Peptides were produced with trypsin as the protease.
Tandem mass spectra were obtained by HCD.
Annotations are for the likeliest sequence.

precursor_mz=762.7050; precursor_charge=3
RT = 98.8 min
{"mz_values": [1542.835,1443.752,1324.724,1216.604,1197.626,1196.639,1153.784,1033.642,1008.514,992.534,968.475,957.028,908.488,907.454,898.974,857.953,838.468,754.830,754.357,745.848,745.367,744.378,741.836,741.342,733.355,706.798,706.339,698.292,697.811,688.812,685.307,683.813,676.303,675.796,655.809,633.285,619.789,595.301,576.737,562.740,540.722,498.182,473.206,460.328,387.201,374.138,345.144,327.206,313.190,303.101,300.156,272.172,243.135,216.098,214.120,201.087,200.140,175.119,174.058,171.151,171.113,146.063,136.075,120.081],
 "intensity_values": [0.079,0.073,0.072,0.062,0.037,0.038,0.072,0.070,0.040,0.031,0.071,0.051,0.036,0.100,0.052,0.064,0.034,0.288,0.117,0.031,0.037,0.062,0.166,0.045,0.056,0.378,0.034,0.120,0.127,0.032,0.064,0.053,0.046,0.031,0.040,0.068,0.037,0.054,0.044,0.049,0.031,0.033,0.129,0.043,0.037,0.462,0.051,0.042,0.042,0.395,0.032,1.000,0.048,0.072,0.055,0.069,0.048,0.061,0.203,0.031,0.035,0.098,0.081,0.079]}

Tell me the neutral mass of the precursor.
2285.093 Da, i.e. (m/z − 1.00728) × 3.

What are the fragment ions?
  175.12 y1
  272.17 y2
  387.20 y3
  595.30 y5
  968.48 y7
  907.45 y14++
  174.06 b1
  303.10 b2
  374.14 b3
  473.21 b4
  146.06 a1
  171.11 internal AV
  201.09 internal EA
  214.12 internal VN
  300.16 internal EAV
  313.19 internal VVN
  327.21 internal VNL
  136.08 imm. Y

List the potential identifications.
[Acetyl]-MEAVVNLYQEVMK[GG]HADPR
ID confidence: 99%

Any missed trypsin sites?
Zero.

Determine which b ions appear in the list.
b1, b2, b3 and b4.